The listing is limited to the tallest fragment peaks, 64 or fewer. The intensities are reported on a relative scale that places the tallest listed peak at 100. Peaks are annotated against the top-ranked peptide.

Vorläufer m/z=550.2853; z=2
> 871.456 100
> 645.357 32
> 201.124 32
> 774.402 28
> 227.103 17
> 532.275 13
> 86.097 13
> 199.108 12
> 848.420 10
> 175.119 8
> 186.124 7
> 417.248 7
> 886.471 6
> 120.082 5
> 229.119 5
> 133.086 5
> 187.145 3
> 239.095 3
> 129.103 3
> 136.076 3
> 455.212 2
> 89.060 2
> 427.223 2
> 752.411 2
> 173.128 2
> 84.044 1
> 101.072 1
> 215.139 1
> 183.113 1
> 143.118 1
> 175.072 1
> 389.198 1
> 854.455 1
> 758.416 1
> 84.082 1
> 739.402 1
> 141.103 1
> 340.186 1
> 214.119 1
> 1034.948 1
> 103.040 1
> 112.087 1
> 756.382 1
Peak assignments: 175.119: y1, 417.248: y3, 532.275: y4, 645.357: y5, 774.402: y6, 871.456: y7, 229.119: b2, 455.212: b4, 427.223: y7-H2O(2+), 201.124: a2, 199.108: internal-PE-CO, 227.103: internal-PE, 340.186: internal-LPE, 84.044: immonium E-H2O, 86.097: immonium L/I, 112.087: immonium R-NH3
Candidate: DLPEIDIER [0.99]
Mods: none
Molecular formula: C47H78N12O18
Precursor mass error: +0.3 ppm
Matched intensity: 80%
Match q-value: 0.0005
Protein's organism: Homo sapiens
Precursor neutral mass: 1098.556 Da
Residues the ladder does not order: D1-L2, I7-E8

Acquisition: Taxon: Homo sapiens. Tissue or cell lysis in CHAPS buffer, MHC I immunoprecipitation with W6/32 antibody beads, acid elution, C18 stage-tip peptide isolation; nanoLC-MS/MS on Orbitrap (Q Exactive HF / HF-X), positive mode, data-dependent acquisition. Sample conditions: extract: MHC class I immunoprecipitated peptides. No protease step here; the peptides were measured undigested.